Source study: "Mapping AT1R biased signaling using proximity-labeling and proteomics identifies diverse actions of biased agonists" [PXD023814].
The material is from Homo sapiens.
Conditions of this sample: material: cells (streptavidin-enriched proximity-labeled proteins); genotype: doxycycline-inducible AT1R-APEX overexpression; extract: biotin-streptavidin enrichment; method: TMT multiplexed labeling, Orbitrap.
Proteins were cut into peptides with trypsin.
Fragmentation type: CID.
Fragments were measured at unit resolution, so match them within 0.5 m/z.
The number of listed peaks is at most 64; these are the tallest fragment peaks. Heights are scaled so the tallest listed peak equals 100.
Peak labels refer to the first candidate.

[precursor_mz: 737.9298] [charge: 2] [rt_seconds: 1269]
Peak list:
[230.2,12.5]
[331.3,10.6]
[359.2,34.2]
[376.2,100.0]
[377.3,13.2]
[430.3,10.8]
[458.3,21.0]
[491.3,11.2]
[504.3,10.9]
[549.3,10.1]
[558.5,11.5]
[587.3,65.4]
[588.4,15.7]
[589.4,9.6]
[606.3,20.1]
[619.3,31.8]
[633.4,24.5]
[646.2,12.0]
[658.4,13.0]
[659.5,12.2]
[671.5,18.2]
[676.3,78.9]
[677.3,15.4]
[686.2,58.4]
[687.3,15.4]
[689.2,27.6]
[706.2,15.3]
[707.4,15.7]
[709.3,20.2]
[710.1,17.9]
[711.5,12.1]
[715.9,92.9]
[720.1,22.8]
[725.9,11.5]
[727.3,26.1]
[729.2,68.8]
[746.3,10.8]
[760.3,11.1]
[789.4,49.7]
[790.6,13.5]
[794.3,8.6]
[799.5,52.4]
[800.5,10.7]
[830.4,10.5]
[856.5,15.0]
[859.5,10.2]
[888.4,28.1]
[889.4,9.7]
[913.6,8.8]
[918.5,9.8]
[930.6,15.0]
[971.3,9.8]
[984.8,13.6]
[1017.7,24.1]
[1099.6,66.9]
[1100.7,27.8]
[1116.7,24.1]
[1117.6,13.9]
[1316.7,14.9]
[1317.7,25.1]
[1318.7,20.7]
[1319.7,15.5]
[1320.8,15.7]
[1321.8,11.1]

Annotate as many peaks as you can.
y1 +K[TMT6plex] 376.2
y2 +D 491.3
y4 +GA 619.3
y5 +G 676.3
y6 +I 789.4
y7 +V 888.4
y8 +E 1017.7
y9 +V 1116.7
b1 +[TMT6plex]-E 359.2
b2 +V 458.3
b3 +E 587.3
b4 +V 686.2
b5 +I 799.5
b6 +G 856.5
b7 +G 913.6
b9 +AD 1099.6
a2 430.3
a4 or y5-H2O 658.4
precursor-H2O^2 729.2
y1+i 377.3
b3+i 588.4
y5+i 677.3
b4+i 687.3
y6+i 790.6
b5+i 800.5
y7+i 889.4
b9+i 1100.7
y9+i 1117.6

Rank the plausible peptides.
[TMT6plex]-EVEVIGGADK[TMT6plex]
Confidence in the match: very strong, 99%
Alternative assignments: none

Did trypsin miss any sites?
No, none.

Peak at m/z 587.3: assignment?
m/z 587.3 = b3; the first 3 residues (EVE), charge 1+.

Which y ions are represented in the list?
y1, y2, y4, y5, y6, y7, y8 and y9.

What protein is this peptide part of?
Thymidine kinase, cytosolic (TK1, P04183), residues 171 to 180.